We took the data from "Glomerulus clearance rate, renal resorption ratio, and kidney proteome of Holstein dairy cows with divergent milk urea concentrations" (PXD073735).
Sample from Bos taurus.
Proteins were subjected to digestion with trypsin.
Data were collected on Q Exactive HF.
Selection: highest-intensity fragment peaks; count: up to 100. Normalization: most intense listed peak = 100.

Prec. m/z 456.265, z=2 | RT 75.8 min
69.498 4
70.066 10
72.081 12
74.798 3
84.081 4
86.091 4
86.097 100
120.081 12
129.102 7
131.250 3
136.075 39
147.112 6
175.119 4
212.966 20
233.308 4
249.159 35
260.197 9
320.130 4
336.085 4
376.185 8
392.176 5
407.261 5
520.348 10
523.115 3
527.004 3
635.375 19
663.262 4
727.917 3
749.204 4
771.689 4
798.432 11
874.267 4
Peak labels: y1 +K at 147.112; y2 +L at 260.197; y3 +F at 407.261; y4 +L at 520.348; y5 +D at 635.375; y6 +Y at 798.432; b3 +LYD at 392.176; y1-18 at 129.102; a2 at 249.159; int DLF at 376.185; immonium K-17 at 84.081; immonium L/I at 86.097; immonium F at 120.081; immonium Y at 136.075
Proposed sequence: LYDLFLK
P(correct): 99%
Alternative assignments: n/a
PTMs: none | Chemical formula: C46H70N8O11 | Monoisotopic mass: 910.5164 Da | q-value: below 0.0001 | From protein: Succinate--CoA ligase [ADP-forming] subunit beta, mitochondrial (SUCLA2, A0AAA9TX47) | Location: 243-249 | Species: Bos taurus | Observed mass: 910.515 Da | Order not fixed by the main ion series: none